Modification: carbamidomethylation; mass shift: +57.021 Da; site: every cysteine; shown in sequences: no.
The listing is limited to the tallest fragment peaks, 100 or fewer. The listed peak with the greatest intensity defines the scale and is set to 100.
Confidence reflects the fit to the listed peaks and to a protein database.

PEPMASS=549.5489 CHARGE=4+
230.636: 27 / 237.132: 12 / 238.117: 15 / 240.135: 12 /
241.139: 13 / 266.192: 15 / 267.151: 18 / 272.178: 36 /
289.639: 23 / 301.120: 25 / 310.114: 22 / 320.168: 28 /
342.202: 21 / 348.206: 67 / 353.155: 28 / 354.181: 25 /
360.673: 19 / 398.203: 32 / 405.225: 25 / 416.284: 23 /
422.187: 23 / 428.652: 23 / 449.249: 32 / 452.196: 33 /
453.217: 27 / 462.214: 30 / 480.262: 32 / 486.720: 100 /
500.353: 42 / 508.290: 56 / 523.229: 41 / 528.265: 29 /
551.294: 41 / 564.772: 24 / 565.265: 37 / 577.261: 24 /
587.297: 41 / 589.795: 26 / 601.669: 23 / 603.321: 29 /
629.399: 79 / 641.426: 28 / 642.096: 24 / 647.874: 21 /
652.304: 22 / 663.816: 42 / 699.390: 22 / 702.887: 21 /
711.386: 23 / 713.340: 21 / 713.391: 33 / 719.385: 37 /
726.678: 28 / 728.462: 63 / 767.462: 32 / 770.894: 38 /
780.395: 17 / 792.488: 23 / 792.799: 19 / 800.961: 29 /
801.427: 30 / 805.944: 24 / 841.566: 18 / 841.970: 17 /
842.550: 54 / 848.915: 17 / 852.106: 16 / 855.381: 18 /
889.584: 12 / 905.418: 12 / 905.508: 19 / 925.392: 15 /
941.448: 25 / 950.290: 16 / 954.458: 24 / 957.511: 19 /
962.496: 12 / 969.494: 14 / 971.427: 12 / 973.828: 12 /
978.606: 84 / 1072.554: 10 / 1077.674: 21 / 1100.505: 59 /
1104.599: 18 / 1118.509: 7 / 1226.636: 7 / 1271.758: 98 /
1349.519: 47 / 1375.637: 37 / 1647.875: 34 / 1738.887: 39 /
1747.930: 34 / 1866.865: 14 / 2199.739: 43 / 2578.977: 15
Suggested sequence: TPLHM[+15.9949]AAADGHVHIVELLVR
Confidence: 90%
Modifications: oxidation on M5 | Molecular formula: C97H159N29O27S | Theoretical neutral mass: 2194.1681 Da | Cleavages seen: 7 of 19 | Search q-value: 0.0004 | From protein: GA-binding protein subunit beta-2 (Gabpb2, P81069) | Observed mass: 2194.166 Da | Residues whose order the peaks leave open: T1-H4, M5-D9, G10-H11, H13-I14, L17-R20
Identified fragments:
b5-H2O²⁺	289.639
b7-H2O²⁺	360.673
b4	449.249
y4	500.353
b6-CH4SO	603.321
y5	629.399
y6	728.462
y8	978.606
y9	1077.674
b11-H2O	1100.505
b11	1118.509
y11	1271.758

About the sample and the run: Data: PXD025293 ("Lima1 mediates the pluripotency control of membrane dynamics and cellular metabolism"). The sample comes from Mus musculus. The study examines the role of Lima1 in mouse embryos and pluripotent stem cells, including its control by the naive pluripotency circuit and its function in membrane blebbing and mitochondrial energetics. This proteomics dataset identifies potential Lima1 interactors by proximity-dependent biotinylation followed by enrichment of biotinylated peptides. Sample conditions: treatment: proximity-dependent biotinylation of Lima1 interactors; extract: anti-biotin antibody enrichment of biotinylated peptides. The proteins had been digested by trypsin. Instrument: timsTOF Pro. Fragment peaks have been charge-reduced to 1+ wherever their charge could be determined.